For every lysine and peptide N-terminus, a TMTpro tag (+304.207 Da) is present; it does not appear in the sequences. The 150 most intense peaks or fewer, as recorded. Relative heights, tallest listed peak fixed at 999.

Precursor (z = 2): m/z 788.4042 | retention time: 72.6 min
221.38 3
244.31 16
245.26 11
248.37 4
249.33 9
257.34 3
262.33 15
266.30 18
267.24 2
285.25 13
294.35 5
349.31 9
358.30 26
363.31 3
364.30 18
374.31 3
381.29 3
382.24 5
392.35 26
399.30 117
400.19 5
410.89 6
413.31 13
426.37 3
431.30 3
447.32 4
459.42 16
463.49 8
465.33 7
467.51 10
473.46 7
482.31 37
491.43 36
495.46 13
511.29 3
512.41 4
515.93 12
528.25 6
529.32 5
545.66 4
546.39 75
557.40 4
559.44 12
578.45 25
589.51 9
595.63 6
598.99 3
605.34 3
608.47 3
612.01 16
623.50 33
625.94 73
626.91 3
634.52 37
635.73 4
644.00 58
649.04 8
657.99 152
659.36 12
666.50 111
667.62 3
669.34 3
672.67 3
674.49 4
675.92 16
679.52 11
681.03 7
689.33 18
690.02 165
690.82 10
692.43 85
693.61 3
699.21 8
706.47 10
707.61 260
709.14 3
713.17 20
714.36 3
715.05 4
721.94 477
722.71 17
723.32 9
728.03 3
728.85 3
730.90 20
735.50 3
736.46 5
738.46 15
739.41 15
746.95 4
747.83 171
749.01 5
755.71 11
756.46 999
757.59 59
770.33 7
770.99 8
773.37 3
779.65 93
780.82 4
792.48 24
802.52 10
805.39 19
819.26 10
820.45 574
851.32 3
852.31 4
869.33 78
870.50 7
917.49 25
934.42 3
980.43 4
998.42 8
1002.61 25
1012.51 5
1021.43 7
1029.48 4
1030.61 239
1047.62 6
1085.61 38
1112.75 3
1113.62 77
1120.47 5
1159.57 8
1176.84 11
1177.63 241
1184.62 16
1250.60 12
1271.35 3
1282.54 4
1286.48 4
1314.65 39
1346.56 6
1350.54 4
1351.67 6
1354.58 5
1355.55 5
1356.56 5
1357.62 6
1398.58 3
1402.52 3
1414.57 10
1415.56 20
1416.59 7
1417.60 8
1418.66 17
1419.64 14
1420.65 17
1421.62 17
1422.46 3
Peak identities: 392.35 (b1) | 399.30 (y3) | 400.19 (y3 M+1) | 491.43 (b2) | 546.39 (y4) | 578.45 (b3) | 657.99 (b9^2+) | 707.61 (b4) | 721.94 (b10^2+) | 756.46 (y6) | 757.59 (y6 M+1) | 779.65 (parent-18^2+) | 792.48 (a5) | 820.45 (b5) | 869.33 (y7) | 870.50 (y7 M+1) | 917.49 (b6) | 1002.61 (a7) | 1030.61 (b7) | 1085.61 (y9) | 1177.63 (b8) | 1314.65 (b9)
Best candidate: SVSELPIM(ox)HQD
Conf.: confident, 99%
Lower-ranked matches: nothing close
Formula: C61[13C]7H111N15[15N]2O23S; Share of listed intensity explained: 67%; Observed mass: 1574.794 Da; Cleavage: one end was not made by the enzyme; Residues the ladder does not order: none

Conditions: Organism(s): Homo sapiens. Sample conditions: strain: THP-1; material: cells, anti-FLAG immunoprecipitate; treatment: anti-FLAG pull-down; mixed bait: parental, FLAG-KANSL2, FLAG-KANSL3, FLAG-KAT8. Protein digestion was performed with trypsin. Precursors were fragmented using CID; instrument: Orbitrap Fusion Lumos. Expect fragment mass errors of up to 0.5 m/z.